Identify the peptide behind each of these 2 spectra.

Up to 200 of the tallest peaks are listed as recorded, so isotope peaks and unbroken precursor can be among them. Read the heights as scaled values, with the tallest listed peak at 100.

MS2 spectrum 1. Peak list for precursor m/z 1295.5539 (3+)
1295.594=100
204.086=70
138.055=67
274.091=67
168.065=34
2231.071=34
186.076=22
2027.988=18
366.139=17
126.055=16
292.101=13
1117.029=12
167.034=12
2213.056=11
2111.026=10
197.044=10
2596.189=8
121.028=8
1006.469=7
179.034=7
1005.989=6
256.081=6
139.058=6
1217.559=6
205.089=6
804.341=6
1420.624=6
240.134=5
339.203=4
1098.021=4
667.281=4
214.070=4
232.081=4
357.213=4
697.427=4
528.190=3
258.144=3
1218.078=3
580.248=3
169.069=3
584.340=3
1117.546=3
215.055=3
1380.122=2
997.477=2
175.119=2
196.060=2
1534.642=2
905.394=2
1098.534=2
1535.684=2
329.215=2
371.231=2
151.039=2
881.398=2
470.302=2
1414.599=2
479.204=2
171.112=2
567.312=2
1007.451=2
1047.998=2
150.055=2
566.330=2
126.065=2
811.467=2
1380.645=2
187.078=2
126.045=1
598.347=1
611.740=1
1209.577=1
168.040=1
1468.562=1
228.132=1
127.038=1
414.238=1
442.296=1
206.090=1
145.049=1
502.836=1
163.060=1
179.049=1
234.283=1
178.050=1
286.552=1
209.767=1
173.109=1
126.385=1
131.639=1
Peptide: VASVININPNTTHSTGSC[Carbamidomethyl]R plus an N-glycan near 1857 Da; its composition is open (fairly confident)
Interpreted peaks:
204.086,HexNAc oxonium
138.055,HexNAc fragment oxonium
274.091,NeuAc-H2O oxonium
168.065,HexNAc-2H2O oxonium
2231.071,Y1
186.076,HexNAc-H2O oxonium
2027.988,Y0
366.139,HexHexNAc oxonium
292.101,NeuAc oxonium
2596.189,Y3
139.058,HexNAc fragment oxonium isotope
205.089,HexNAc oxonium isotope
804.341,y7
240.134,b3-H2O
339.203,b4-H2O
667.281,y6
357.213,b4
697.427,b7
528.190,Hex2HexNAc oxonium
258.144,b3
580.248,y5
169.069,HexNAc-2H2O oxonium isotope
584.340,b6
175.119,y1
905.394,y8
329.215,a4
371.231,internal-ASVI
470.302,b5
479.204,y4
171.112,b2
567.312,b6-NH3
566.330,b6-H2O
811.467,b8
187.078,HexNAc-H2O oxonium isotope
228.132,internal-IN
206.090,HexNAc oxonium 2nd isotope

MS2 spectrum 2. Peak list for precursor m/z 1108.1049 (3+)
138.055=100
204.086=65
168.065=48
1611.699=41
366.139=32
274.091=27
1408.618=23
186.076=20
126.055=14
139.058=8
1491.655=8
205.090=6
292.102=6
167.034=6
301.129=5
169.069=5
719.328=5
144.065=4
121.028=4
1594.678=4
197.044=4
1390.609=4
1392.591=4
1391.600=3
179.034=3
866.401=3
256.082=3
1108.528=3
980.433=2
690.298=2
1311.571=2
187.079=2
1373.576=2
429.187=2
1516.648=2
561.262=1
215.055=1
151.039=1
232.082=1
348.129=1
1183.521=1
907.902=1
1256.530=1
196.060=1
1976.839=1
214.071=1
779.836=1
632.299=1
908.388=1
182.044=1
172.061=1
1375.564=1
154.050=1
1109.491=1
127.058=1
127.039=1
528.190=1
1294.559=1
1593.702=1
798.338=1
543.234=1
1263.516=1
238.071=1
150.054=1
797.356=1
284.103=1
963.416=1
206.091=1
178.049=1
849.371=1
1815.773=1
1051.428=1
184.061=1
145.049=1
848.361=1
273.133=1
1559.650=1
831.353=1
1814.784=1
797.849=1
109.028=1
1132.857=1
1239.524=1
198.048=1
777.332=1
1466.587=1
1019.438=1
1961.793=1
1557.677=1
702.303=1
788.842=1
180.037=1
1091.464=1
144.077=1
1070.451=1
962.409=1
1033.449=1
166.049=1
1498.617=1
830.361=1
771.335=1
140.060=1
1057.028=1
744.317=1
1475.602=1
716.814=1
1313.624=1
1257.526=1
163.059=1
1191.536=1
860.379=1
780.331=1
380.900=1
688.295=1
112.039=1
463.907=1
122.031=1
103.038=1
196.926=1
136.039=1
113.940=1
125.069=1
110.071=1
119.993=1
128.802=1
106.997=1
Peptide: YHQN[Glycan:HexNAc4Hex5NeuAc1]FSAGNNEK (fairly confident)
Modified residues: an N-glycan of composition HexNAc4Hex5NeuAc1 on N4
Intensity explained: 77%
Interpreted peaks:
138.055,HexNAc fragment oxonium
204.086,HexNAc oxonium
168.065,HexNAc-2H2O oxonium
1611.699,Y1
366.139,HexHexNAc oxonium
274.091,NeuAc-H2O oxonium
1408.618,Y0
186.076,HexNAc-H2O oxonium
139.058,HexNAc fragment oxonium isotope
205.090,HexNAc oxonium isotope
292.102,NeuAc oxonium
301.129,b2
169.069,HexNAc-2H2O oxonium isotope
719.328,y7
144.065,HexNAc fragment oxonium
866.401,y8
980.433,y9
690.298,b5
187.079,HexNAc-H2O oxonium isotope
429.187,b3
561.262,y5
907.902,Y2++
1976.839,Y3
206.091,HexNAc oxonium 2nd isotope
140.060,HexNAc fragment oxonium 2nd isotope

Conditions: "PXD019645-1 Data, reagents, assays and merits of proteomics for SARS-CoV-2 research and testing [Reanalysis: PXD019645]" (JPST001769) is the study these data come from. The digesting enzyme was trypsin. For these measurements the instrument was Orbitrap Fusion Lumos.